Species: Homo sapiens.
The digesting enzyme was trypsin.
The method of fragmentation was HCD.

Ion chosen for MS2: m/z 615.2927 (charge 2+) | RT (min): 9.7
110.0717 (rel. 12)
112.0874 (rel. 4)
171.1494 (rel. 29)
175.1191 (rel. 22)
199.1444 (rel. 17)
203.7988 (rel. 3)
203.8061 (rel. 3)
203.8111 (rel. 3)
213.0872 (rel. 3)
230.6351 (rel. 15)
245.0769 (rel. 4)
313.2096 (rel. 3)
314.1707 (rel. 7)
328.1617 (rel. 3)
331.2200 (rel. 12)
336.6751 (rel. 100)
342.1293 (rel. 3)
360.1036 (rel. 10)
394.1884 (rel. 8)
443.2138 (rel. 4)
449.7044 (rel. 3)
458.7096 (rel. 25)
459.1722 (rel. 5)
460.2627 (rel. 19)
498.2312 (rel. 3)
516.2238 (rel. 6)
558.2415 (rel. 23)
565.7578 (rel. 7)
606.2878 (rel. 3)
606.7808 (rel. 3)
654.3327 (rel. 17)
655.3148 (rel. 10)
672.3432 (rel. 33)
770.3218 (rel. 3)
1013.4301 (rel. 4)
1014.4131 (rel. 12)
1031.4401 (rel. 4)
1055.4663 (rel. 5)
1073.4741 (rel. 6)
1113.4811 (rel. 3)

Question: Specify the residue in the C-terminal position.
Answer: Residue: arginine (R).

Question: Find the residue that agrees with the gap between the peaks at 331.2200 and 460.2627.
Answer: The separation is 129.0427, consistent with glutamate (E) at residue mass 129.0426.

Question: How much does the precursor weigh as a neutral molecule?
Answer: Neutral mass = 2 × (m/z − 1.00728) = 1228.571 Da.

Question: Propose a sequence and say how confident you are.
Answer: VVDEDPDERR (high)

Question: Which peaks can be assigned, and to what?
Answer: imm R-NH3 112.0874, a2 171.1494, y1 175.1191, b2 199.1444, DP internal 213.0872, DE internal 245.0769, y2-H2O 313.2096, b3 314.1707, y5-NH3^2 328.1617, y2 331.2200, y5^2 336.6751, EDP internal 342.1293, DED internal 360.1036, y6^2 394.1884, b4 443.2138, y7-H2O^2 449.7044, y7^2 458.7096, VDED internal 459.1722, y3 460.2627, PDER internal 498.2312, y8^2 516.2238, b5 558.2415, y9^2 565.7578, precursor-H2O^2 606.2878, precursor-NH3^2 606.7808, y5-H2O 654.3327, y5-NH3 655.3148, y5 672.3432, b7 770.3218, y8-H2O 1013.4301, y8-NH3 1014.4131, y8 1031.4401, b9 1055.4663, y9-NH3 1113.4811

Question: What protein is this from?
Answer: Cyclic AMP-responsive element-binding protein 5 (CREB5, Q02930), residues 369 to 378.

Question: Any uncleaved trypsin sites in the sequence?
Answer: Yes; the enzyme missed 1, after R9.